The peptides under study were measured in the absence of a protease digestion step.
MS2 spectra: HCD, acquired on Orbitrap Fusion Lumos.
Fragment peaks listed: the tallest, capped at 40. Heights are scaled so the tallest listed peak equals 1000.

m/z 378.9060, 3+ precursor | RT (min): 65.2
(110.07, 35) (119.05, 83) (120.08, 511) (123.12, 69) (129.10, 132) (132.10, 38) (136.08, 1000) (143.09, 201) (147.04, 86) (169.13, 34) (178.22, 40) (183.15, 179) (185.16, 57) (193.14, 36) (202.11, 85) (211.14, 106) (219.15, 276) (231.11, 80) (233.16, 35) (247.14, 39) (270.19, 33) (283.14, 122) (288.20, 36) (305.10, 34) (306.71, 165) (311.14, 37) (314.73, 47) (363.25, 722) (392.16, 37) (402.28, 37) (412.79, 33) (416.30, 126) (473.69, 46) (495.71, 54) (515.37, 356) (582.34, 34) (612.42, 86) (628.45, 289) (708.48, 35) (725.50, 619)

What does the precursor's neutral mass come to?
Mass (neutral) 1133.696 Da, computed as (m/z − 1.00728) × 3.

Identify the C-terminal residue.
L/I (leucine or isoleucine).

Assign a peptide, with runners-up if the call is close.
#1 YFVPLVKRL: 0.99

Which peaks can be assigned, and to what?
{"y1": 132.10, "y2": 288.20, "y3": 416.30, "y4": 515.37, "y5": 628.45, "y5^2+": 314.73, "y6": 725.50, "y6^2+": 363.25, "y7^2+": 412.79, "b2": 311.14, "y2-18": 270.19, "y6-17": 708.48, "a2": 283.14, "int(PL-28)": 183.15, "int(PL)": 211.14, "int(FV-28)": 219.15, "int(FV)": 247.14, "Imm-F": 120.08, "Imm-Y": 136.08}